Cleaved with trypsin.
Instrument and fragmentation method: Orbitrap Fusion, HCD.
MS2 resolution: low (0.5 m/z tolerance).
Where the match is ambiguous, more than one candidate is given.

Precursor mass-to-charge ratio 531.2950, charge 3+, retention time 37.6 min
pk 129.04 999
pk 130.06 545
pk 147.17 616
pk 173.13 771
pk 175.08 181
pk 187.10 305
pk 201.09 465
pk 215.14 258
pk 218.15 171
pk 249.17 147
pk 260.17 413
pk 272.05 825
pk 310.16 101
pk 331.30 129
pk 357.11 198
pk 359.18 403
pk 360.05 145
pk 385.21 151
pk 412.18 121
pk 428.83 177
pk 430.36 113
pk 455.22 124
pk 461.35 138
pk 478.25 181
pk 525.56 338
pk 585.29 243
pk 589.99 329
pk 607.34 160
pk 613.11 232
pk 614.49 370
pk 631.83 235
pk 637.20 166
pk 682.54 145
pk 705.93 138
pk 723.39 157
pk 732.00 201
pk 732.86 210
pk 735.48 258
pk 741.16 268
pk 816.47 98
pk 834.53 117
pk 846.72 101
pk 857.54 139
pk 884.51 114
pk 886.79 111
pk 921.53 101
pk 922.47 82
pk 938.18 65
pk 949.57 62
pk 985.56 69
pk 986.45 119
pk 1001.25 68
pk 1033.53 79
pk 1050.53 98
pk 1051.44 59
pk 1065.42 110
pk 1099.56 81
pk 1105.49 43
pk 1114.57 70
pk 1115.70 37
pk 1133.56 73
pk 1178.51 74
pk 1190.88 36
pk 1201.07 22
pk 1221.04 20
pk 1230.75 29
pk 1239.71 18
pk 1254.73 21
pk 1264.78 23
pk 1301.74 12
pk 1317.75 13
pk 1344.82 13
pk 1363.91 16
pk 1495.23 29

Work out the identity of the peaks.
[(129.04, "y_1-H2O"), (147.17, "y_1"), (201.09, "y_2-NH3"), (215.14, "b_4²⁺"), (218.15, "y_2"), (272.05, "a_3 or b_5²⁺"), (331.30, "y_3"), (412.18, "b_4-NH3"), (461.35, "y_8²⁺ or y_4-NH3"), (478.25, "y_4"), (607.34, "y_5"), (723.39, "b_13²⁺ or y_13-H2O²⁺"), (732.86, "y_13²⁺"), (735.48, "y_6"), (816.47, "y_7-H2O"), (834.53, "y_7"), (857.54, "b_8"), (921.53, "y_8"), (985.56, "b_9"), (1033.53, "y_9-NH3"), (1050.53, "y_9"), (1051.44, "y_9 isotope"), (1114.57, "b_10"), (1115.70, "b_10 isotope")]

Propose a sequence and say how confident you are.
KGNEIESVKEFLAK, 0.99

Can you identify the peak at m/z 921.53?
The ion at m/z 921.53 is y_8, corresponding to the last 8 residues (SVKEFLAK), charge 1+.

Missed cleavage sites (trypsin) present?
The number of missed sites is 2: after K1 and K9.